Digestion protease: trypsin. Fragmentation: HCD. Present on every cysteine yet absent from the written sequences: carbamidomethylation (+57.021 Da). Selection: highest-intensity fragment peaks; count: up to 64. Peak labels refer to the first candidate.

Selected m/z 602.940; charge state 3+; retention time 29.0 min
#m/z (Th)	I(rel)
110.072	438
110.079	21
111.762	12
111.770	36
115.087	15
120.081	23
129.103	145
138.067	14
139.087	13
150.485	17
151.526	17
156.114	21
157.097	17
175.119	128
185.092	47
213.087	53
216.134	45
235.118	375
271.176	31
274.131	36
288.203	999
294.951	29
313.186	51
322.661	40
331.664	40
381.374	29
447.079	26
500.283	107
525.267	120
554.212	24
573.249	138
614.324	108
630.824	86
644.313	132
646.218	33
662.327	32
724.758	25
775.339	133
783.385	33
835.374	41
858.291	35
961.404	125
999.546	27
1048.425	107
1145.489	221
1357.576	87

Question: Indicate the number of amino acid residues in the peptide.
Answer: It contains 16 residues.

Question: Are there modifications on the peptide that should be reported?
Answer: Yes, namely deamidation on N12.

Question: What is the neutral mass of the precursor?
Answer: First m/z − 1.00728, then × 3: 1805.798 Da.

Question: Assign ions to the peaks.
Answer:
175.119  y1
288.203  y2
500.283  y4
775.339  y6
961.404  y8
1145.489  y10
573.249  y10^2
1357.576  y12
835.374  y15^2
235.118  b2
662.327  b6
331.664  b6^2
271.176  y2-NH3
644.313  b6-H2O
322.661  b6-H2O^2
157.097  int PS-CO
185.092  int PS
213.087  int PD
216.134  int SK
313.186  int PSK
525.267  int PSKPD
110.072  immonium H

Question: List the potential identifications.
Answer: HPSKPDPSGECN[Deamidated]PDLR - almost certain, 99%

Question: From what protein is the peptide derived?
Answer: Histone-binding protein RBBP4 (RBBP4, Q09028), residues 157 to 172.

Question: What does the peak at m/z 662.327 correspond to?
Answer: You are looking at b6 at m/z 662.327, which corresponds to the first 6 residues (HPSKPD), charge 1+.